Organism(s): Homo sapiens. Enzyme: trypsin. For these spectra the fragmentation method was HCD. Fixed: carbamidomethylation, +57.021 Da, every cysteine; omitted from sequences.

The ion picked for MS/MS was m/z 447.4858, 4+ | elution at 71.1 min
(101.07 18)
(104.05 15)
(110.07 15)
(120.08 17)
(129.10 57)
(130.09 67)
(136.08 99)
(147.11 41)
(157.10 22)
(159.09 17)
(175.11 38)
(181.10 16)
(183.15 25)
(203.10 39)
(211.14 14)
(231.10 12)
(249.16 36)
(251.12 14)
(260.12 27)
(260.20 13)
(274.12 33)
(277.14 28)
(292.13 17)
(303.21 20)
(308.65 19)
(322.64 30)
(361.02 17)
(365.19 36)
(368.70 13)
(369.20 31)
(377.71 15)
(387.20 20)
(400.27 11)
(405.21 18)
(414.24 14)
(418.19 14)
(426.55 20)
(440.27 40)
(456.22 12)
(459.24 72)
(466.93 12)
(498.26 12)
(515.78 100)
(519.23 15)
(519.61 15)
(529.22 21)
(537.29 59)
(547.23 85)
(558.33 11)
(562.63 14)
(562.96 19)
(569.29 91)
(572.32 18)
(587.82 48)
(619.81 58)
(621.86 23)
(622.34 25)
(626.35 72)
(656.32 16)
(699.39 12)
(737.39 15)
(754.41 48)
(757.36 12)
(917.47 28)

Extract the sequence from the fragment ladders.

The precursor's neutral mass is 1785.914 Da, given m/z 447.4858 and charge 4+.

y ions: C-terminus first, starting mass water plus a proton (19.018):
y1 147.11: +128.09 = K
y2 303.21: +156.10 = R
y3 440.27: +137.06 = H
y4 626.35: +186.08 = W
y5 754.41: +128.06 = Q
y6 917.47: +163.06 = Y
Taking the last y ion from MH+ leaves 869.45 = an open gap

From the N-terminus, the b series, with one proton (1.007) as its origin:
b2 231.10: +230.09 = a gap, perhaps E + T, or M + V
b3 387.20: +156.10 = R
b4 547.23: +160.03 = C(+57.02)
b6 757.36: +210.13 = a gap, perhaps L/I + P

b 757.36 plus y 917.47 differs from the neutral mass plus two protons by 113.10 = L/I

These singly charged ions give only part of the sequence: [gap 230.09]RC[gap 210.13]LYQWHRK. L = Leu or Ile.

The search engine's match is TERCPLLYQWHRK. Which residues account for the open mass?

230.09 Da is TE, whose residues add up to 230.090.
210.13 Da is PL, whose residues add up to 210.137.
Its calculated mass is 1785.910 Da, and the precursor gives 1785.914.

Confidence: 0.99
Annotated peaks: y1 (147.11), y2 (303.21), y3 (440.27), y4 (626.35), y5 (754.41), y5^2+ (377.71), y6 (917.47), y6^2+ (459.24), y7^2+ (515.78), y8^2+ (572.32), y9^3+ (414.24), y11^3+ (519.61), y12^3+ (562.63), b2 (231.10), b3 (387.20), b4 (547.23), b4^2+ (274.12), b5^2+ (322.64), b6 (757.36), y1-H2O (129.10), y1-NH3 (130.09), y5-NH3 (737.39), y5-NH3^2+ (369.20), b4-H2O (529.22), a2 (203.10), internal PL-CO (183.15), internal PL (211.14), internal YQ (292.13), internal LYQ (405.21), Imm-Q (101.07), Imm-H (110.07), Imm-Y (136.08), Imm-W (159.09), y12^3+ 13C (562.96)